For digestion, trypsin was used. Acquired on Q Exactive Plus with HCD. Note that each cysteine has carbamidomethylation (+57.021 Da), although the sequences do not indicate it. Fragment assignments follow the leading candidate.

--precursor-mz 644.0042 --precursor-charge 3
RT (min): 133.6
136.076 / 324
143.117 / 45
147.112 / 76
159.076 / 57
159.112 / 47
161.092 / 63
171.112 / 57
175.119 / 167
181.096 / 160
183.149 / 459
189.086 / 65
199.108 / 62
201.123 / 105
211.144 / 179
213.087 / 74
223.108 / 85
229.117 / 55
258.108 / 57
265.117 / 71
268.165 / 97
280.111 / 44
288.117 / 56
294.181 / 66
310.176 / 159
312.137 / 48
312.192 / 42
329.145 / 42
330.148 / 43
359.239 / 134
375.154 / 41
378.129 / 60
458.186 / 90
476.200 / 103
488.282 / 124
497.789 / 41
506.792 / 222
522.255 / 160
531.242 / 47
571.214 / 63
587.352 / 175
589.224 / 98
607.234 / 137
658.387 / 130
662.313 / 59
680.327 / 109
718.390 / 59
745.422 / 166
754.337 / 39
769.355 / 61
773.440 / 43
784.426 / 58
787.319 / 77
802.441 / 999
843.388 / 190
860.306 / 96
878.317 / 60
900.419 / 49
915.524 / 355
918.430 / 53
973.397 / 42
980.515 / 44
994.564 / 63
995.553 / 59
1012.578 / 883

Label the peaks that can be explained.
- 175.119: y1
- 359.239: y3
- 488.282: y4
- 587.352: y5
- 294.181: y5(2+)
- 658.387: y6
- 745.422: y7
- 802.441: y8
- 915.524: y9
- 1012.578: y10
- 506.792: y10(2+)
- 189.086: b2
- 476.200: b5
- 607.234: b6
- 918.430: b9
- 784.426: y8-H2O
- 994.564: y10-H2O
- 995.553: y10-NH3
- 497.789: y10-H2O(2+)
- 258.108: b3-H2O
- 329.145: b4-H2O
- 458.186: b5-H2O
- 589.224: b6-H2O
- 900.419: b9-H2O
- 161.092: a2
- 143.117: int. LG-CO
- 159.076: int. SA
- 171.112: int. LG
- 181.096: int. PT-H2O
- 183.149: int. IP-CO
- 199.108: int. PT
- 201.123: int. VE-CO
- 211.144: int. IP
- 229.117: int. VE
- 268.165: int. PLG
- 288.117: int. SAE
- 312.137: int. MPT-H2O
- 312.192: int. PTI
- 330.148: int. MPT

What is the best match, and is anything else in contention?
{"TSSAEMPTIPLGSAVEAIR": "99%"}